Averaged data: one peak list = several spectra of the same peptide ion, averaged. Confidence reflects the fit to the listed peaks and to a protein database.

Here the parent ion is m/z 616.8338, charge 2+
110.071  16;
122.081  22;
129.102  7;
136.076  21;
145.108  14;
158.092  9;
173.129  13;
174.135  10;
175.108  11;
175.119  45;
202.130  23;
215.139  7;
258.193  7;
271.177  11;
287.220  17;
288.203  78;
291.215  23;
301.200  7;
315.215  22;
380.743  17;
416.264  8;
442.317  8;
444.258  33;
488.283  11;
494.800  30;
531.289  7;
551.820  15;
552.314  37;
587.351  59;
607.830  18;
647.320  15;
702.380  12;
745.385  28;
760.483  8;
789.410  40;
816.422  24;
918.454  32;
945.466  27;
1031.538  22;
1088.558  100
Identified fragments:
y(1)+	175.119
y(2)+	288.203
y(4)+	488.283
y(5)+	587.351
y(6)+	702.380
y(7)+	789.410
y(8)+	918.454
y(9)+	1031.538
b(1)+	202.130
b(2)+	315.215
b(3)+	444.258
b(4)+	531.289
b(6)+	745.385
b(7)+	816.422
b(8)+	945.466
y(1)-NH3+	158.092
y(2)-NH3+	271.177
a(1)+	174.135
a(2)+	287.220
a(3)+	416.264
p-H2O++	607.830
cleaved tag	145.108
Peptide: (itraq4)-GLESDVAELR (almost certain, 99%)
Formula: C49[13C]3H89N14[15N]O19; Calculated monoisotopic mass: 1231.6530 Da; Intensity explained: 60%; Cleavages seen: 9 of 9; Order not shown by the fragments: none

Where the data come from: This sample is of Plasmodium falciparum origin. Method used for fragmentation: HCD.